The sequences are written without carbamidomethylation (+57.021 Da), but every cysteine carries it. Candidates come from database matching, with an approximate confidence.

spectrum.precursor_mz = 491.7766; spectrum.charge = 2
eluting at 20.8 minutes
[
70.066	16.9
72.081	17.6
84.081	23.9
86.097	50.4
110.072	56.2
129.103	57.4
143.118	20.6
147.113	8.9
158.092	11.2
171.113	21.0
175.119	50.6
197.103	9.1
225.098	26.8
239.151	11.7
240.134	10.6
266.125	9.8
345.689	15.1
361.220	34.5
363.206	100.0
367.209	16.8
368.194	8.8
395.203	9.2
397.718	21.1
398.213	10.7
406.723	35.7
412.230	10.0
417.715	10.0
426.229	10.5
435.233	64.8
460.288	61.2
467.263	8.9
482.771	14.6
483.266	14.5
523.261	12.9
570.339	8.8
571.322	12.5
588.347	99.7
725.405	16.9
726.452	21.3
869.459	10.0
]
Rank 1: LGSHQVSVR
Probability correct: 99%
Elemental formula: C41H71N15O13
Precursor error: +3.1 ppm
Backbone bonds with an ion: 7 of 8
From protein: Large ribosomal subunit protein bL9 (rplI, A0ABY6IBA9)
Organism: Streptomyces peucetius
Residues the ladder does not order: S7-V8
Peaks accounted for:
- 363.21: y6^2+
- 588.35: y5
- 435.23: y8^2+
- 460.29: y4
- 110.07: H immonium
- 175.12: y1
- 86.10: L/I immonium
- 406.72: y7^2+
- 361.22: y3
- 225.10: internal-SH
- 397.72: y7-18^2+
- 171.11: b2
- 143.12: a2
- 72.08: V immonium
- 725.41: y6
- 367.21: a4
- 482.77: precursor-18^2+
- 483.27: precursor-17^2+
- 523.26: b5
- 571.32: y5-17
- 158.09: y1-17
- 398.21: y7-17^2+
- 240.13: b3-18
- 426.23: y8-18^2+
- 869.46: y8
- 266.13: internal-HQ
- 395.20: b4
- 197.10: internal-SH-28
- 570.34: y5-18

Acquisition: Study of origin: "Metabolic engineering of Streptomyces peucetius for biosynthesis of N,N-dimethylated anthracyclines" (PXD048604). The material is from Streptomyces peucetius subsp. caesius. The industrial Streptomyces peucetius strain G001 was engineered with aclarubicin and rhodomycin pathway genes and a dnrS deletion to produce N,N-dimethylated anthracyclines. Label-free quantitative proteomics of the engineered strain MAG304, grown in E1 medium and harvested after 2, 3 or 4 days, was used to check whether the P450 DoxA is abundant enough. Enzyme used for proteolysis: trypsin. How were the spectra acquired? On Q Exactive HF, using HCD.